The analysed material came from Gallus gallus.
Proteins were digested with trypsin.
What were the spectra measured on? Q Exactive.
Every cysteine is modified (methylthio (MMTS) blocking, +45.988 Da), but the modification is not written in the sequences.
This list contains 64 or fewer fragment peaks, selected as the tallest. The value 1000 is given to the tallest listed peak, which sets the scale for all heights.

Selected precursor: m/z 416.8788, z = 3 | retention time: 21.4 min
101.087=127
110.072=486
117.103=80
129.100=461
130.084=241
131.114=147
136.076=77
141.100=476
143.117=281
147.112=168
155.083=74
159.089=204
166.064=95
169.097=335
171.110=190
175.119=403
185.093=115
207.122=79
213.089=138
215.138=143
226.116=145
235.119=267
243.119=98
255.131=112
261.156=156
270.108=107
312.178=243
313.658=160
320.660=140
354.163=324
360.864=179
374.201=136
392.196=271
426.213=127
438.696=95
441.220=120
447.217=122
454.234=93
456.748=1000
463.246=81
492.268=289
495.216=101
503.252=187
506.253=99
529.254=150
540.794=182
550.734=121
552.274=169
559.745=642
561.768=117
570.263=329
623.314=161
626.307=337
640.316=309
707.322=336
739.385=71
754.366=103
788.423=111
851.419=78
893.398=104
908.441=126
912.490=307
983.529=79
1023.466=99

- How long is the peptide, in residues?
  Residues: 13.

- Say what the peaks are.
  147.112 y1, 261.156 y3, 392.196 y4, 529.254 y5, 626.307 y6, 313.658 y6++, 754.366 y8, 851.419 y9, 426.213 y9++, 908.441 y10, 1023.466 y11, 552.274 b6, 623.314 b7, 129.100 y1-H2O, 130.084 y1-NH3, 270.108 internal-PDG, 495.216 internal-PDGPGA, 110.072 imm(H)

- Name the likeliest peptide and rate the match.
  - KPDGPGAPHMGGK - 99%